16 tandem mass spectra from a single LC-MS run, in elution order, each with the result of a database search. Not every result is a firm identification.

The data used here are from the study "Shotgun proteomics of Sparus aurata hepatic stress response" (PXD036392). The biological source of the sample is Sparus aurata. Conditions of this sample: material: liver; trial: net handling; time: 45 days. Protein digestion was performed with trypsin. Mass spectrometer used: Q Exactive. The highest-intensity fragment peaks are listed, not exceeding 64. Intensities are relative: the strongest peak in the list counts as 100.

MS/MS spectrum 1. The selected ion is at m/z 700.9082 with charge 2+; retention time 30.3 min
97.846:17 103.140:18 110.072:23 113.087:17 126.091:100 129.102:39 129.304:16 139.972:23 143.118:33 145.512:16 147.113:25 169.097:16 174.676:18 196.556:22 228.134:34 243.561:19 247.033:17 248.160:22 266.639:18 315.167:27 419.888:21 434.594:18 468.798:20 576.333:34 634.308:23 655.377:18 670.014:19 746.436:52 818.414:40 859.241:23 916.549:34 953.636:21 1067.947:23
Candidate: DVAKALGNLISATK [90%]
Mods: none | Molecular formula: C61H109N17O20 | Calculated monoisotopic mass: 1399.8035 Da | Error: -1.2 ppm | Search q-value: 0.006 | Observed mass: 1399.802 Da
Annotated peaks: [(129.10, "y1-H2O"), (147.11, "y1"), (248.16, "y2"), (655.38, "b7"), (746.44, "y7"), (916.55, "y9")]

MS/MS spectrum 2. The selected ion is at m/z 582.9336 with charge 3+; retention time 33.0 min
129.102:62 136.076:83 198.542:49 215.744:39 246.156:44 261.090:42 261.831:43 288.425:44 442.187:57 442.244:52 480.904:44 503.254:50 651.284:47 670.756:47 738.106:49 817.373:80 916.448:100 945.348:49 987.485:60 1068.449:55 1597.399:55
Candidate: MEQYAHAVENAQEAR [90%]
Mods: none | Molecular formula: C72H111N23O26S | Calculated monoisotopic mass: 1745.7791 Da | Error: -0.1 ppm | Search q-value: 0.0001 | Observed mass: 1745.779 Da
Annotated peaks: [(136.08, "imm(Y)"), (246.16, "y2"), (261.09, "b2"), (503.25, "y4"), (817.37, "y7"), (916.45, "y8"), (987.49, "y9")]

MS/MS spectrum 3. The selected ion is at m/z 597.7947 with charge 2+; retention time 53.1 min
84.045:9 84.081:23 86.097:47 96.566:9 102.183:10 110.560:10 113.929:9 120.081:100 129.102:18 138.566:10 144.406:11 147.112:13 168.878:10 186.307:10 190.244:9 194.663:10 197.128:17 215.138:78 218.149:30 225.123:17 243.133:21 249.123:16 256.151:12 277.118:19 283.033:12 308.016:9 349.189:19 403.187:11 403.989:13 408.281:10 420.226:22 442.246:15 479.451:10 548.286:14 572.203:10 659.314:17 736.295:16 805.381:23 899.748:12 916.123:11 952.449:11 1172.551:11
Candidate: ELFEQQAMAK [99%]
Mods: none | Molecular formula: C52H83N13O17S | Calculated monoisotopic mass: 1193.5751 Da | Error: -0.2 ppm | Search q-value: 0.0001 | Observed mass: 1193.575 Da
Annotated peaks: [(84.05, "imm(E-H2O)"), (84.08, "imm(K-NH3)"), (86.10, "imm(L/I)"), (120.08, "imm(F)"), (129.10, "y1-H2O"), (147.11, "y1"), (215.14, "a2"), (218.15, "y2"), (225.12, "b2-H2O"), (243.13, "b2"), (249.12, "internal FE-CO"), (277.12, "internal FE"), (349.19, "y3"), (420.23, "y4"), (548.29, "y5"), (659.31, "y6-NH3"), (805.38, "y7"), (952.45, "y8")]

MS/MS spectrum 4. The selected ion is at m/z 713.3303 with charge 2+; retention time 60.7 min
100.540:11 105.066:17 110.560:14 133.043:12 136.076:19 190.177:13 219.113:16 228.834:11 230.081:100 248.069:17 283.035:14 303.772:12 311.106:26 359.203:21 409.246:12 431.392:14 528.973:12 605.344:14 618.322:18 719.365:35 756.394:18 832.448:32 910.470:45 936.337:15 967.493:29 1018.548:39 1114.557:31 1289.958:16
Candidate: SC(cam)C(cam)SVLTSELNR [90%]
Mods: carbamidomethylation on C2 and carbamidomethylation on C3 | Molecular formula: C55H96N18O22S2 | Calculated monoisotopic mass: 1424.6388 Da | Error: +5.1 ppm | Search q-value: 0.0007 | Observed mass: 1424.646 Da
Annotated peaks: [(133.04, "imm(C(cam))"), (248.07, "b2"), (618.32, "y5"), (719.37, "y6"), (832.45, "y7"), (1018.55, "y9")]

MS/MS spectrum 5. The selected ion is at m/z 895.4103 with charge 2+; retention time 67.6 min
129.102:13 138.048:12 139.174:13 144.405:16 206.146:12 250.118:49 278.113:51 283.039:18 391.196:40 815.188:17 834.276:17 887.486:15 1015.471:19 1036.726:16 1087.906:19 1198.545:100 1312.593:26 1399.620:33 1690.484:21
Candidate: NYLSNPSYNYEGVNR [90%]
Mods: none | Molecular formula: C78H112N22O27 | Calculated monoisotopic mass: 1788.8067 Da | Error: -0.4 ppm | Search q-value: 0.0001 | Observed mass: 1788.806 Da
Annotated peaks: [(250.12, "a2"), (278.11, "b2"), (391.20, "b3"), (1198.55, "y10"), (1312.59, "y11"), (1399.62, "y12")]

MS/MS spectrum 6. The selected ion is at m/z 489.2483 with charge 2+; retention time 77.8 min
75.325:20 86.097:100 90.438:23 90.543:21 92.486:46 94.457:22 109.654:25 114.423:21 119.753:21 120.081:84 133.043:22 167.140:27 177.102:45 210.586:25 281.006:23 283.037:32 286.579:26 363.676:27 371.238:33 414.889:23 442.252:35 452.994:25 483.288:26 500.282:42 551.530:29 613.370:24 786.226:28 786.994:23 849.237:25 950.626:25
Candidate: GFC(cam)IEVPR [90%]
Mods: carbamidomethylation on C3 | Molecular formula: C43H68N12O12S | Calculated monoisotopic mass: 976.4800 Da | Error: +2.1 ppm | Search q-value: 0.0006 | Observed mass: 976.482 Da
Annotated peaks: [(86.10, "imm(L/I)"), (120.08, "imm(F)"), (133.04, "imm(C(cam))"), (177.10, "a2"), (371.24, "y3"), (500.28, "y4"), (613.37, "y5")]

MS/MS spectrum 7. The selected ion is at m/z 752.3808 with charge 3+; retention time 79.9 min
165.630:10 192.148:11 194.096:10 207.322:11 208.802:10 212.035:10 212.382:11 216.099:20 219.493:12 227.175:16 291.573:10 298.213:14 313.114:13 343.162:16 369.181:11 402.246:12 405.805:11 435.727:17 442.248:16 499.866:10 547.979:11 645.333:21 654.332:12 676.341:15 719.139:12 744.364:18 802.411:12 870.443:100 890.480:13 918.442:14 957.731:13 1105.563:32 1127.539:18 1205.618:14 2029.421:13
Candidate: SQLTGTVNVEVDAAPQQDLNR [90%]
Mods: none | Molecular formula: C93H155N29O36 | Calculated monoisotopic mass: 2254.1190 Da | Error: +0.7 ppm | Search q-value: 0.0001 | Observed mass: 2254.121 Da
Annotated peaks: [(216.10, "b2"), (343.16, "internal NVE"), (402.25, "y3"), (435.73, "y7++"), (645.33, "y5"), (870.44, "y7"), (1127.54, "y10")]

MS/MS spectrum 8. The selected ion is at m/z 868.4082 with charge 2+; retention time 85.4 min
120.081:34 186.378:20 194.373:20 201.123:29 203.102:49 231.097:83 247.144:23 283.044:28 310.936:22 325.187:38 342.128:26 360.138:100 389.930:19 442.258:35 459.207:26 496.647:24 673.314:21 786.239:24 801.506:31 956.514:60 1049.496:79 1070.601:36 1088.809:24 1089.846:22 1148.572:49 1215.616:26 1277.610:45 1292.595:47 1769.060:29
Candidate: TEEVEVTDLTDEDLK [90%]
Mods: none | Molecular formula: C72H118N16O33 | Calculated monoisotopic mass: 1734.8047 Da | Error: -1.7 ppm | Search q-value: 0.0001 | Observed mass: 1734.802 Da
Annotated peaks: [(201.12, "internal VT"), (203.10, "a2"), (231.10, "b2"), (342.13, "b3-H2O"), (360.14, "b3"), (459.21, "b4"), (1049.50, "y9"), (1148.57, "y10"), (1277.61, "y11")]

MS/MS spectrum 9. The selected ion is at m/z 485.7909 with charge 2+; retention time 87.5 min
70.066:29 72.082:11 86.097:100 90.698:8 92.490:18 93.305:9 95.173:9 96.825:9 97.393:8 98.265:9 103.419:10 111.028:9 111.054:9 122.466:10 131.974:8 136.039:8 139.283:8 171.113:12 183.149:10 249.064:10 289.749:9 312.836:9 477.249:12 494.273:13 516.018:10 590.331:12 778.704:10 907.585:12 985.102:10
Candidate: LGLPLGC(cam)IK [90%]
Mods: carbamidomethylation on C7 | Molecular formula: C44H79N11O11S | Calculated monoisotopic mass: 969.5681 Da | Error: -0.9 ppm | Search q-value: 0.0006 | Observed mass: 969.567 Da
Annotated peaks: [(70.07, "imm(P)"), (86.10, "imm(L/I)"), (171.11, "b2"), (477.25, "y4"), (590.33, "y5")]

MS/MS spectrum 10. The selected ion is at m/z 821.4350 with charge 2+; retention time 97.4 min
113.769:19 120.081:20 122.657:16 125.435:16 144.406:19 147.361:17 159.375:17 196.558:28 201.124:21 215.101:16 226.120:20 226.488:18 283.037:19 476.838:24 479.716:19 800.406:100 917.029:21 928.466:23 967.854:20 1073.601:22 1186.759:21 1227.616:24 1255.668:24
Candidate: ISTLADLQPLASC(cam)PR [90%]
Mods: carbamidomethylation on C13 | Molecular formula: C70H120N20O23S | Calculated monoisotopic mass: 1640.8556 Da | Error: -0.1 ppm | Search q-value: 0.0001 | Observed mass: 1640.855 Da
Annotated peaks: [(201.12, "b2"), (800.41, "y7"), (928.47, "y8"), (1227.62, "y11")]

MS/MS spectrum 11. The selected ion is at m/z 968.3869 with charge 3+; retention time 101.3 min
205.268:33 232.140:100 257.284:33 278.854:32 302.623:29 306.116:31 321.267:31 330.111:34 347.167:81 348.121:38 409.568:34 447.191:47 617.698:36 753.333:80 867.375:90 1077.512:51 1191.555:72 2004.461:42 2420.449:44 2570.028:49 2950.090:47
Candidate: DTMVC(cam)GGGGAESGC(cam)NGDSGGPLNC(cam)FVDGR [90%]
Mods: carbamidomethylation on C5, carbamidomethylation on C14 and carbamidomethylation on C24 | Molecular formula: C112H175N37O46S4 | Calculated monoisotopic mass: 2902.1375 Da | Error: +0.5 ppm | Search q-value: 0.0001 | Observed mass: 2902.139 Da
Annotated peaks: [(232.14, "y2"), (330.11, "b3-H2O"), (347.17, "y3"), (348.12, "b3"), (447.19, "b4"), (753.33, "y6"), (867.38, "y7"), (1077.51, "y9"), (1191.56, "y11")]

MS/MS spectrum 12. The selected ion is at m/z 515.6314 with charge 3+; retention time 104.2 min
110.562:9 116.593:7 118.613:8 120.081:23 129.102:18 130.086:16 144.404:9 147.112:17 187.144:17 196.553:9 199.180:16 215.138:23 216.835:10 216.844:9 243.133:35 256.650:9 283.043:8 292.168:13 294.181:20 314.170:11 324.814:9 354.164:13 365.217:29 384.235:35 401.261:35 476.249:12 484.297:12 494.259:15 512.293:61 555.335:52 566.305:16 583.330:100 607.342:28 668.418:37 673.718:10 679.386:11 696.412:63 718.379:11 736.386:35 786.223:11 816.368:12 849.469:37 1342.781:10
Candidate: RLNQALLEIEAFK [99%]
Mods: none | Molecular formula: C70H117N19O20 | Calculated monoisotopic mass: 1543.8722 Da | Error: +0.1 ppm | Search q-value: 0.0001 | Observed mass: 1543.872 Da
Annotated peaks: [(120.08, "imm(F)"), (129.10, "y1-H2O"), (130.09, "y1-NH3"), (147.11, "y1"), (215.14, "internal LE-CO"), (243.13, "internal LE"), (256.65, "b4++"), (292.17, "b5++"), (294.18, "y2"), (314.17, "internal IEA"), (365.22, "y3"), (384.24, "b3"), (476.25, "y4-H2O"), (484.30, "a4"), (494.26, "y4"), (512.29, "b4"), (555.34, "a5"), (566.31, "b5-NH3"), (583.33, "b5"), (607.34, "y5"), (668.42, "a6"), (679.39, "b6-NH3"), (696.41, "b6"), (718.38, "y6-H2O"), (736.39, "y6"), (849.47, "y7")]

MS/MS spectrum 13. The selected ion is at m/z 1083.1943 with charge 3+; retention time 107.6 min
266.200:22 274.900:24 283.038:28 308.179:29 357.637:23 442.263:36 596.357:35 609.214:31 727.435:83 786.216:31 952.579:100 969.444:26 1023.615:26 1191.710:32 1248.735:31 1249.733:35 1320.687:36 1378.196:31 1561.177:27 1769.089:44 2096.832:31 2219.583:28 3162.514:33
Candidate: ASGDYDGTQIQC(cam)EAELNFGPAAPKPPSVLSK [60%]
Observed mass: 3246.561 Da
Annotated peaks: [(596.36, "y12++"), (609.21, "b6"), (727.44, "y7"), (952.58, "y9"), (1023.62, "y10"), (1191.71, "y12"), (1248.74, "y13"), (1249.73, "y13 13C")]

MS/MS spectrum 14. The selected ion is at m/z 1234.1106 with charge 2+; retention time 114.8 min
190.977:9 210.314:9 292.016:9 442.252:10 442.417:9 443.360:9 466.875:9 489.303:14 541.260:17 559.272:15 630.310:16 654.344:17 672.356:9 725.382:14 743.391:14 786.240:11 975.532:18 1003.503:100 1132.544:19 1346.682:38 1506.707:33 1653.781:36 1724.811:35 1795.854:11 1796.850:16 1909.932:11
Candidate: LASGETLAAFC(cam)LTEPASGSDAASIK [90%]
Mods: carbamidomethylation on C11 | Molecular formula: C105H171N27O39S | Calculated monoisotopic mass: 2466.1948 Da | Error: +4.8 ppm | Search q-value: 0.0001 | Observed mass: 2466.207 Da
Annotated peaks: [(489.30, "y5"), (541.26, "b6-H2O"), (559.27, "b6"), (654.34, "b7-H2O"), (672.36, "b7"), (725.38, "b8-H2O"), (743.39, "b8"), (1003.50, "y11"), (1132.54, "y12"), (1346.68, "y14"), (1506.71, "y15"), (1653.78, "y16"), (1724.81, "y17"), (1795.85, "y18"), (1796.85, "y18 13C")]

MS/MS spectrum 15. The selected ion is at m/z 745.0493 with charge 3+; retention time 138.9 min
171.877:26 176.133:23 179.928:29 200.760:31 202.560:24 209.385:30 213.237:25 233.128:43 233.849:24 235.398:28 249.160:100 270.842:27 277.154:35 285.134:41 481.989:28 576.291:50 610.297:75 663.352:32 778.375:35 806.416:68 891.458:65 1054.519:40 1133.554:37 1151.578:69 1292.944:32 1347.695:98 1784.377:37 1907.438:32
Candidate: LYPEVHFPVPYLDC(cam)LATAK [90%]
Mods: carbamidomethylation on C14 | Molecular formula: C106H157N23O28S | Calculated monoisotopic mass: 2232.1289 Da | Error: -1.3 ppm | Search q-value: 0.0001 | Observed mass: 2232.126 Da
Annotated peaks: [(249.16, "a2"), (277.15, "b2"), (285.13, "internal HF"), (576.29, "y10++"), (610.30, "internal PEVHF"), (663.35, "y6"), (778.38, "y7"), (891.46, "y8"), (1054.52, "y9"), (1133.55, "y10-H2O"), (1151.58, "y10"), (1347.70, "y12")]

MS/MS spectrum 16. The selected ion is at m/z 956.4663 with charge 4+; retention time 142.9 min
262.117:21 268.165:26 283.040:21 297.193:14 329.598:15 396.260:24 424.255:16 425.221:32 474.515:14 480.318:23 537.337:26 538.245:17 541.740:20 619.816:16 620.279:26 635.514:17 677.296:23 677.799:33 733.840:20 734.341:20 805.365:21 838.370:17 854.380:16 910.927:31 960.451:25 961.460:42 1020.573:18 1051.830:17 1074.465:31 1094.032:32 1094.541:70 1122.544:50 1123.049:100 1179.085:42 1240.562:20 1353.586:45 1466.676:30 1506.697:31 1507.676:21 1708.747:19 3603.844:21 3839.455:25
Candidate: DPNPMHIDATFNIIGPGLVLSNPDRPC(cam)NQVDMFK [90%]
Mods: carbamidomethylation on C27 | Molecular formula: C167H260N46O51S3 | Calculated monoisotopic mass: 3821.8328 Da | Error: +0.9 ppm | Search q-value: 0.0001 | Observed mass: 3821.836 Da
Annotated peaks: [(262.12, "y4-NH3++"), (268.17, "internal IGP"), (425.22, "y3"), (480.32, "internal PGLVL"), (620.28, "b11++"), (677.30, "b12++"), (677.80, "b12++ 13C"), (733.84, "b13++"), (734.34, "b13++ 13C"), (805.37, "b7"), (854.38, "y14++"), (910.93, "y15++"), (960.45, "y16++"), (1074.47, "b10-H2O"), (1094.03, "y19++"), (1094.54, "y19++ 13C"), (1122.54, "y20++"), (1123.05, "y20++ 13C"), (1179.09, "y21++"), (1353.59, "b12"), (1466.68, "b13"), (1506.70, "y12")]